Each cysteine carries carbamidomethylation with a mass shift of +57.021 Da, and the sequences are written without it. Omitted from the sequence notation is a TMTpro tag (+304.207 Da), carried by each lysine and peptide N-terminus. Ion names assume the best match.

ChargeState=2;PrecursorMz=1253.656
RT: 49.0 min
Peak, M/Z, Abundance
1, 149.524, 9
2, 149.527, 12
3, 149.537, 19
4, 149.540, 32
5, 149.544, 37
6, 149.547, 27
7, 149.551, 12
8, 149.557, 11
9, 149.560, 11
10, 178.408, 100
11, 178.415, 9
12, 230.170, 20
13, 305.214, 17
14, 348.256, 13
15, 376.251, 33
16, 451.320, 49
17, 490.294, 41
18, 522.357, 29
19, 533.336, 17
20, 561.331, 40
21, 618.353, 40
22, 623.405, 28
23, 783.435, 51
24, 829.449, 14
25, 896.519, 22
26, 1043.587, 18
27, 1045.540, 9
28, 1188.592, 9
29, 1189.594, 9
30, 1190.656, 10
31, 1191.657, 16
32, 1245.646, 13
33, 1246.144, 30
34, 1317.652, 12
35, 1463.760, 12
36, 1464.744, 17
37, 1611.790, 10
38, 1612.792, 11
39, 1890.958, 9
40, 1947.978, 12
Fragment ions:
451.320,y1 +K
522.357,y2 +A
623.405,y3 +T
783.435,y4 +C
896.519,y5 +I
1043.587,y6 +F
1190.656,y7 +F
376.251,b1 +A
490.294,b2 +N
561.331,b3 +A
618.353,b4 +G
829.449,b6 +PN
1188.592,b10
348.256,a1
533.336,a3
305.214,tag ion
1189.594,b10 isotope
Interpretation: ANAGPNTNGSQFFICTAK [99%]
Modified residues: only the fixed ones
Elemental formula: C97[13C]14H174N26[15N]4O33S
Calculated mass: 2505.2931 Da
Backbone bonds with an ion: 13 of 17
Observed mass: 2505.297 Da
Residues whose order the peaks leave open: P5-N6, T7-S10

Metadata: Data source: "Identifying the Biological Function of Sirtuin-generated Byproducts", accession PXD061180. The material is from Homo sapiens. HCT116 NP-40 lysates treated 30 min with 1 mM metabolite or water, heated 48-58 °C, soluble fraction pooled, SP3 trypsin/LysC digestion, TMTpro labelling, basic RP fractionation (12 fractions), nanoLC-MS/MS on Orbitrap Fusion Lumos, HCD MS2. Sample conditions: strain: HCT116; material: cell lysate; extract: soluble fraction after 48-58 °C heat gradient; multiplexed treatments: water control, O-acetyl-ADP-ribose, ADP-ribose, nicotinamide, NAD, AMP (1 mM each). Peptides were produced with trypsin as the protease. These are HCD spectra acquired on Orbitrap Fusion Lumos.